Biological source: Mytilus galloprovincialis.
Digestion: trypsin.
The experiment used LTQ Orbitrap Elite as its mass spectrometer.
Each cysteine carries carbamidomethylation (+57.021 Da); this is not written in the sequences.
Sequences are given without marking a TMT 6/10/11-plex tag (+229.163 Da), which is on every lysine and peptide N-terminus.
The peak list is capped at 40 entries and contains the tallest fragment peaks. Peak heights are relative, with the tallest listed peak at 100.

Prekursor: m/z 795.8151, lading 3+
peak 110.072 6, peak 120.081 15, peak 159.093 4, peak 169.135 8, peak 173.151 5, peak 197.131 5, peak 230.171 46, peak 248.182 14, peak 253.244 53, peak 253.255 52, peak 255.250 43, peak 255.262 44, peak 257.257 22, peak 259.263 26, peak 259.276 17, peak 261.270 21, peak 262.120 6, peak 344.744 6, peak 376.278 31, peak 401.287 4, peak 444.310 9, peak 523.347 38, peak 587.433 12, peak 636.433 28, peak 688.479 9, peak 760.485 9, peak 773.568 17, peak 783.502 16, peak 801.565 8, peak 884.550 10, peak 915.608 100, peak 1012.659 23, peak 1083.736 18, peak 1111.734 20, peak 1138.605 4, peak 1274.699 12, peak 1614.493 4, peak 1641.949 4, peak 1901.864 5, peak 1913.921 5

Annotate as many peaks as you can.
- F immonium, 120.08
- internal-PV-CO, 169.14
- internal-PV, 197.13
- tag ion, 230.17
- internal-FN, 262.12
- b(2)++, 344.74
- y(1)+, 376.28
- b(3)++, 401.29
- y(2)+, 523.35
- b(1)+, 587.43
- y(3)+, 636.43
- b(2)+, 688.48
- a(3)+, 773.57
- y(4)+, 783.50
- b(3)+, 801.57
- y(5)+, 884.55
- b(4)+, 915.61
- b(5)+, 1012.66
- a(6)+, 1083.74
- b(6)+, 1111.73
- y(8)+, 1274.70

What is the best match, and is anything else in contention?
KTLNPVFNETFIFK (prob. 99%)